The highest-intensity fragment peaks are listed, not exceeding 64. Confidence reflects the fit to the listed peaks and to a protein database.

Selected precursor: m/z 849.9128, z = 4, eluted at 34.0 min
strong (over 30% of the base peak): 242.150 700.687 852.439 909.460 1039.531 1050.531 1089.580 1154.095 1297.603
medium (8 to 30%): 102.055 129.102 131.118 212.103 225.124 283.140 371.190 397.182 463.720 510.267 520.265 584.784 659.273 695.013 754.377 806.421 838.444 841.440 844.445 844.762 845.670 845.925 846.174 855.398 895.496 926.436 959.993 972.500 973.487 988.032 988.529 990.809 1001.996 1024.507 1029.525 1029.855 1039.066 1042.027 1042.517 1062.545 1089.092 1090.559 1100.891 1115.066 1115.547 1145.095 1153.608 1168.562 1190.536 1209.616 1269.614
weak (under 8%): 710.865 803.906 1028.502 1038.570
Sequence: SGGDEGRPVALEEPGQNPVSAAFRQVAEQC(pam)AR (0.30)
Measured neutral mass: 3395.622 Da
Peak annotations: 102.055 is E immonium; 212.103 is int NP; 283.140 is int PGQ; 397.182 is int PGQN; 463.720 is b10(2+); 520.265 is b11(2+); 584.784 is b12(2+); 659.273 is b7; 700.687 is y19(3+); 710.865 is y12(2+); 754.377 is y13(2+); 803.906 is y14(2+); 845.670 is prec-17(4+); 845.925 is prec-17(4+) 13C; 846.174 is prec-17(4+) 13C2; 852.439 is y15(2+); 855.398 is b9; 909.460 is y16(2+); 926.436 is b10; 973.487 is y17(2+); 1001.996 is y18(2+); 1039.531 is b11; 1042.027 is y19-17(2+); 1050.531 is y19(2+); 1115.066 is y20(2+); 1168.562 is b12; 1269.614 is a13; 1297.603 is b13

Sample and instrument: organism=Akkermansia muciniphila ATCC BAA-835. Sample conditions: strain: MucT (ATCC BAA-835); material: cells; medium: basal medium; treatment: vehicle control; time: 12 h. Protease for the digest: trypsin. The instrument in this experiment was Orbitrap Exploris 480; ions were fragmented by HCD.